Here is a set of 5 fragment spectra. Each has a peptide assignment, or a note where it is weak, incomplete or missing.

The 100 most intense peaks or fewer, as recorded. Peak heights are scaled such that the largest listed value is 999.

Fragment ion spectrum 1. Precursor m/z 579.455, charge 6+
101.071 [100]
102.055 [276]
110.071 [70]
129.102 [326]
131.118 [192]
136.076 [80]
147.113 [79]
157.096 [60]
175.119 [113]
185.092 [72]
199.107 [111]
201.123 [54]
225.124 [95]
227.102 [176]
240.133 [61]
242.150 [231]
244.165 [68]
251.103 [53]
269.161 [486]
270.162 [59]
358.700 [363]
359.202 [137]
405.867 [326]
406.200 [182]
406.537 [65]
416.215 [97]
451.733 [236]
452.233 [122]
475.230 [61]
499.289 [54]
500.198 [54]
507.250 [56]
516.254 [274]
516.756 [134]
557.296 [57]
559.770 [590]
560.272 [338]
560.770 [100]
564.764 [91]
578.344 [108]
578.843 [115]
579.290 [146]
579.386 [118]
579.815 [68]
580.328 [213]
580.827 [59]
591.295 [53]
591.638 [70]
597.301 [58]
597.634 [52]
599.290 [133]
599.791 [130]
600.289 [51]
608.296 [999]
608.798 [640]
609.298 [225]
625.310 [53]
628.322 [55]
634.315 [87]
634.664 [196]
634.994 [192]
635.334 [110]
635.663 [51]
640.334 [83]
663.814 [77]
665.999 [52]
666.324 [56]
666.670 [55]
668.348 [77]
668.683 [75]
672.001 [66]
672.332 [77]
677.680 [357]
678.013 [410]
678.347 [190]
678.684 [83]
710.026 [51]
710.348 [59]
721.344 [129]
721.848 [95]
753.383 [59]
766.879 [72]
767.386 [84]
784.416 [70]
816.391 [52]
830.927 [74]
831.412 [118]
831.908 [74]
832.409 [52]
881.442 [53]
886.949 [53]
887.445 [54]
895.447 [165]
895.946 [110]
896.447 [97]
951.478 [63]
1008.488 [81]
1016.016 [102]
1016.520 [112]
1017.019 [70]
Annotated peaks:
ion	m/z
immonium Q	101.071
immonium E	102.055
immonium H	110.071
int. PS-CO	157.096
y1	175.119
int. PS	185.092
int. EP-CO	199.107
b2-NH3	225.124
int. EP	227.102
b2	242.150
y6++	358.700
y6++ M+1	359.202
y11+++	405.867
y11+++ M+1	406.200
y11+++ M+2	406.537
y7++	416.215
y8++	451.733
y8++ M+1	452.233
b4	499.289
int. PSEAD	500.198
y9-H2O++	507.250
y9++	516.254
y9++ M+1	516.756
y4-NH3	557.296
y10++	559.770
y10++ M+1	560.272
y10++ M+2	560.770
y11-H2O++	599.290
y11-H2O++ M+1	599.791
y11-H2O++ M+2	600.289
y11++	608.296
y11++ M+1	608.798
y11++ M+2	609.298
y5-NH3	628.322
b17+++	634.664
b17+++ M+1	634.994
b17+++ M+2	635.334
b17+++ M+3	635.663
y12-H2O++	663.814
b18+++	677.680
b18+++ M+1	678.013
b18+++ M+2	678.347
b18+++ M+3	678.684
b19+++	710.026
y13++	721.344
y13++ M+1	721.848
b7-NH3	767.386
b7	784.416
y22+++	816.391
y7	831.412
y7 M+1	832.409
b18++	1016.016
b18++ M+1	1016.520
b18++ M+2	1017.019
Assignment: LQKELGDIQGHSRPVNEEPEPSEADAAGRWR
Reliability: fairly high, 90%
Modifications: none | Protein: Sperm antigen with calponin homology and coiled-coil domains 1 (Specc1, A0A0J9YTU3) | Location: 763-793 | Taxon: Mus musculus

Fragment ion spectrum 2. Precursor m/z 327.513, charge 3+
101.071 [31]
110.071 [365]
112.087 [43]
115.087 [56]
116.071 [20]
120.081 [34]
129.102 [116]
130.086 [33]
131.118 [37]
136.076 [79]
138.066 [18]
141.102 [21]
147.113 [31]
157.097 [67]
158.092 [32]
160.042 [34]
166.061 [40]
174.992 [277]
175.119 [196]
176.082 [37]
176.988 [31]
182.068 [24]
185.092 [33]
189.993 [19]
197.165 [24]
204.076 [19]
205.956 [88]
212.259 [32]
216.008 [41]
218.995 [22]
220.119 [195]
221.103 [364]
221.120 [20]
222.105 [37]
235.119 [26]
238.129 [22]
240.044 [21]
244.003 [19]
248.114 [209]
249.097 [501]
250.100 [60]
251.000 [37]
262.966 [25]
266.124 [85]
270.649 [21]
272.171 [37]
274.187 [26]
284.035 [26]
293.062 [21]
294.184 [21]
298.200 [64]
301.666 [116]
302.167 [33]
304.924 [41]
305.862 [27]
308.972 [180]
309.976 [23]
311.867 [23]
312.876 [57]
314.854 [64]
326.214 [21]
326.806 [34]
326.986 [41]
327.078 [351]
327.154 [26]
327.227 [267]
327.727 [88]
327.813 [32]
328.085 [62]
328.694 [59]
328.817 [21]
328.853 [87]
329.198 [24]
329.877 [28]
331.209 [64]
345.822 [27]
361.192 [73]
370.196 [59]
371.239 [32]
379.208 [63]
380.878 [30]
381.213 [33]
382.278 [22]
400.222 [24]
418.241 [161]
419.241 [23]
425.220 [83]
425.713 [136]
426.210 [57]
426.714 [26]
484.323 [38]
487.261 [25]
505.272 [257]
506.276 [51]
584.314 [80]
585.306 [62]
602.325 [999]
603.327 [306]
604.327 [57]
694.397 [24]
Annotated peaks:
ion	m/z
immonium Q	101.071
immonium H	110.071
immonium R-NH3	112.087
int. GV-CO	129.102
int. GV	157.097
y1-NH3	158.092
y1	175.119
int. PS	185.092
int. HP	235.119
int. QH-CO	238.129
int. QH	266.124
y2	274.187
y6++	301.666
y6++ M+1	302.167
y3	331.209
y7++	370.196
b3	379.208
y4	418.241
y4 M+1	419.241
y8-H2O++	425.220
y8-NH3++	425.713
y5-H2O	487.261
y5	505.272
y5 M+1	506.276
y6-H2O	584.314
y6	602.325
y6 M+1	603.327
y6 M+2	604.327
Assignment: LQHPSSGVR
Reliability: high, 99%
Modifications: none | Protein: OTU domain-containing protein 4 (Otud4, B2RRE7) | Location: 379-387 | Taxon: Mus musculus

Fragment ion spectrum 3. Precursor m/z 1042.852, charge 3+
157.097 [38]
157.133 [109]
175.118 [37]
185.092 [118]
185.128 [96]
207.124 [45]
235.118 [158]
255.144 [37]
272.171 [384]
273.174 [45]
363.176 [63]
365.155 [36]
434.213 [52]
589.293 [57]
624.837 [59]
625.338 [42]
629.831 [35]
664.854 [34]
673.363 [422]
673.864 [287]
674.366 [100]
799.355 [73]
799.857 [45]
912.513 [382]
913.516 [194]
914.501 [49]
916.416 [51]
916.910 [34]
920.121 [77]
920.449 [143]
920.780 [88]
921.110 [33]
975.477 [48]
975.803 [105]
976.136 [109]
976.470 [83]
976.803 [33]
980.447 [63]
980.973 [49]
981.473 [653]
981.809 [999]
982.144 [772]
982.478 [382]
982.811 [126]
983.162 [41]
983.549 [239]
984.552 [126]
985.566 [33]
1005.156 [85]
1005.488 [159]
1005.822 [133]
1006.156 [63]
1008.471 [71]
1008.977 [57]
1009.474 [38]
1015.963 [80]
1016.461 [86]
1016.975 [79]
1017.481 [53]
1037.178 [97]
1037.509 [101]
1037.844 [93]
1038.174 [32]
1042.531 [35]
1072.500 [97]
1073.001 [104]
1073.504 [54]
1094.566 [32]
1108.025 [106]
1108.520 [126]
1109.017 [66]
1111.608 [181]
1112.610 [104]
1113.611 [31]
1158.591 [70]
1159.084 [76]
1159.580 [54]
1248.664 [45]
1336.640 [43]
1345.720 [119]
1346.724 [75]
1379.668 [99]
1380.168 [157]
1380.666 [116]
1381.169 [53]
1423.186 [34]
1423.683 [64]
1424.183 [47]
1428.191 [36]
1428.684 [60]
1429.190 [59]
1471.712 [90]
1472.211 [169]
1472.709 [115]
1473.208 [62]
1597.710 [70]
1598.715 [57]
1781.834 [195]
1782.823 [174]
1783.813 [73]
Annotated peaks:
ion	m/z
int. PS-CO	157.097
a2	157.133
y1	175.118
int. PS	185.092
b2	185.128
int. PH-CO	207.124
int. PH	235.118
y2-NH3	255.144
y2	272.171
y2 M+1	273.174
int. PHQ	363.176
int. PHQA	434.213
y5	589.293
y11++	624.837
y11++ M+1	625.338
y12-NH3++	664.854
y12++	673.363
y12++ M+1	673.864
y12++ M+2	674.366
y8	912.513
y8 M+1	913.516
y28+++	981.473
y28+++ M+1	981.809
y28+++ M+2	982.144
y28+++ M+3	982.478
y9	983.549
y9 M+1	984.552
y29+++	1005.156
y29+++ M+1	1005.488
y29+++ M+2	1005.822
y29+++ M+3	1006.156
b20++	1008.471
b20++ M+1	1008.977
b20++ M+2	1009.474
prec-NH3+++	1037.178
prec-NH3+++ M+1	1037.509
prec-NH3+++ M+2	1037.844
prec-NH3+++ M+3	1038.174
b21++	1072.500
b21++ M+1	1073.001
b21++ M+2	1073.504
b22++	1108.025
b22++ M+1	1108.520
b22++ M+2	1109.017
y10	1111.608
y10 M+1	1112.610
y10 M+2	1113.611
y22++	1158.591
y22++ M+1	1159.084
y22++ M+2	1159.580
y11	1248.664
y12	1345.720
y12 M+1	1346.724
y26++	1379.668
y26++ M+1	1380.168
y26++ M+2	1380.666
y26++ M+3	1381.169
y27++	1423.186
y27++ M+1	1423.683
y27++ M+2	1424.183
b28++	1428.191
b28++ M+1	1428.684
b28++ M+2	1429.190
y28++	1471.712
y28++ M+1	1472.211
y28++ M+2	1472.709
y28++ M+3	1473.208
b18	1781.834
b18 M+1	1782.823
b18 M+2	1783.813
Assignment: LAPSPSEEPRQASGSSAEPHQAPLLSTEPR
Reliability: high, 99%
Modifications: none | Protein: LIM domain only 7 (Lmo7, A0AAQ4VMW3) | Location: 819-848 | Taxon: Mus musculus

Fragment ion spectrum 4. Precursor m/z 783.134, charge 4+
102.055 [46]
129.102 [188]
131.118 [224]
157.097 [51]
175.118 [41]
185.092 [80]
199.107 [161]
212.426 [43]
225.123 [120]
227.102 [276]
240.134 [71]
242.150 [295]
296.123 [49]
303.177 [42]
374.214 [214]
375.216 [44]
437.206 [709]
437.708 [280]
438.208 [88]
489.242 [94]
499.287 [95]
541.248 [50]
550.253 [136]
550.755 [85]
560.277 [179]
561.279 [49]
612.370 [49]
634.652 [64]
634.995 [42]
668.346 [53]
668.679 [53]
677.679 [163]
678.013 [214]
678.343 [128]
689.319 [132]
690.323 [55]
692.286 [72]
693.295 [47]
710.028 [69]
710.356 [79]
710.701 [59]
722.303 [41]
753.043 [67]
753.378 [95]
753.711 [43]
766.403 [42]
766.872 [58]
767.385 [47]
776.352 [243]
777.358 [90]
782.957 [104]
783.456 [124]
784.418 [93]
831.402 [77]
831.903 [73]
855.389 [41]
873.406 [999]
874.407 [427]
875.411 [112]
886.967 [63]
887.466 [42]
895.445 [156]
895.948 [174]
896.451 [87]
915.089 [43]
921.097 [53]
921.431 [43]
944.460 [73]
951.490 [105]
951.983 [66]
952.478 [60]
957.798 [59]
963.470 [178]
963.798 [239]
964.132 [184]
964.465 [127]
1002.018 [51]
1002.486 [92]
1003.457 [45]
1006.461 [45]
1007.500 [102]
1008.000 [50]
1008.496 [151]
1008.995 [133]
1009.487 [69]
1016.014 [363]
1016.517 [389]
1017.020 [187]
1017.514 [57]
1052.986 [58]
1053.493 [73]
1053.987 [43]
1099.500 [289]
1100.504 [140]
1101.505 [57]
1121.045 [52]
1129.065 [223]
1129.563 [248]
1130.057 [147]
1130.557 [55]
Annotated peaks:
ion	m/z
immonium E	102.055
int. PS-CO	157.097
y1	175.118
int. PS	185.092
int. EP-CO	199.107
b2-NH3	225.123
int. EP	227.102
b2	242.150
y3	303.177
y4	374.214
y4 M+1	375.216
y9++	437.206
y9++ M+1	437.708
y9++ M+2	438.208
y5	489.242
b4	499.287
y11-H2O++	541.248
y11++	550.253
y11++ M+1	550.755
y6	560.277
y6 M+1	561.279
b5	612.370
b18+++	677.679
b18+++ M+1	678.013
b18+++ M+2	678.343
y7	689.319
y7 M+1	690.323
b19+++	710.028
b20+++	753.043
b20+++ M+1	753.378
b20+++ M+2	753.711
b7-H2O	766.403
b7-NH3	767.385
y8	776.352
y8 M+1	777.358
y9-H2O	855.389
y9	873.406
y9 M+1	874.407
y9 M+2	875.411
b16++	886.967
b16++ M+1	887.466
b17++	951.490
y27+++	963.470
y27+++ M+1	963.798
y27+++ M+2	964.132
y27+++ M+3	964.465
b18-NH3++	1007.500
b18-NH3++ M+1	1008.000
b18++	1016.014
b18++ M+1	1016.517
b18++ M+2	1017.020
b18++ M+3	1017.514
y20++	1052.986
y20++ M+1	1053.493
y20++ M+2	1053.987
y11	1099.500
y11 M+1	1100.504
y11 M+2	1101.505
b20++	1129.065
b20++ M+1	1129.563
b20++ M+2	1130.057
b20++ M+3	1130.557
Assignment: LQKELGDIQGHSRPVNEEPEPSEADAAGR
Reliability: high, 99%
Modifications: none | Protein: Sperm antigen with calponin homology and coiled-coil domains 1 (Specc1, A0A0J9YTU3) | Location: 763-791 | Taxon: Mus musculus

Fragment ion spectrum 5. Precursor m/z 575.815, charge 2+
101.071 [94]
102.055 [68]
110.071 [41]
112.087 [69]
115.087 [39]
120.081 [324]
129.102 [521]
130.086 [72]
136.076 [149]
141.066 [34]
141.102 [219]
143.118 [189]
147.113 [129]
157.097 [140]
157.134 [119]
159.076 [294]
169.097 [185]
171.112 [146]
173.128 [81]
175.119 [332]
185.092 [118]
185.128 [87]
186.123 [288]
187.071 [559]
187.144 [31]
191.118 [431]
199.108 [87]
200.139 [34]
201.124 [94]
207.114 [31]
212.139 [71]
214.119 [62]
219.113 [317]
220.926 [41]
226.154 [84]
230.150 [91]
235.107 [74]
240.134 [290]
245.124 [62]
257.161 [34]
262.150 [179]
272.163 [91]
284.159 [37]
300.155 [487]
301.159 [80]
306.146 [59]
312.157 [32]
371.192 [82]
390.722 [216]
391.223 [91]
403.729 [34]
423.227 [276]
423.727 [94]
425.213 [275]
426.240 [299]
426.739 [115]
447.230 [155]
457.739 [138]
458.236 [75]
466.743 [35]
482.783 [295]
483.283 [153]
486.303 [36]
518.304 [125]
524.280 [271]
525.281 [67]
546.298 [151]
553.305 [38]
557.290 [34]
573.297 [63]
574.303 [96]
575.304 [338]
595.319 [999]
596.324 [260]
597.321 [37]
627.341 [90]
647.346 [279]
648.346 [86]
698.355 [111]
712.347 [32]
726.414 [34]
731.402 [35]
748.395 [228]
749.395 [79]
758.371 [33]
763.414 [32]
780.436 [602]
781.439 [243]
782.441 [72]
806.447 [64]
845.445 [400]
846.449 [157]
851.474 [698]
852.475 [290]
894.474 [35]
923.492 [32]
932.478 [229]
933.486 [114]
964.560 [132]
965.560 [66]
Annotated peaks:
ion	m/z
immonium R-NH3	112.087
immonium Y	136.076
int. AL-CO	157.134
a2	159.076
y1	175.119
int. AL	185.128
b2	187.071
int. AK	200.139
y2-NH3	245.124
y2	262.150
a3	272.163
b3	300.155
b3 M+1	301.159
b4	371.192
y6++	390.722
y6++ M+1	391.223
y3	425.213
y7++	426.240
y7++ M+1	426.739
y8++	482.783
y8++ M+1	483.283
y9++	518.304
b6-H2O	595.319
b6-H2O M+1	596.324
b7	726.414
y6-NH3	763.414
y6	780.436
y6 M+1	781.439
y6 M+2	782.441
y7	851.474
y7 M+1	852.475
y8	964.560
y8 M+1	965.560
Assignment: DALAKNLYSR
Reliability: medium, 80%
Lower-ranked matches: DALAKNIYSR (very low, 15%)

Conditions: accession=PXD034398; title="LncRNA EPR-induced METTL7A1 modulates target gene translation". This one is from Mus musculus. The study examines how the lncRNA EPR induces Mettl7a1 in mouse mammary gland cells and what METTL7A1 does in the cytoplasm. Mass spectrometry identified proteins co-purifying with FLAG-tagged METTL7A1 in NMuMG cells compared with mock cells, pointing to translation initiation factors and RNA-binding proteins. Anti-FLAG immunoaffinity purification from lysates of NMuMG cells stably expressing FLAG-METTL7A1 or empty vector; proteins analysed by LC-MS/MS on a Q Exactive. The digest was prepared with trypsin. Spectra were acquired on Q Exactive.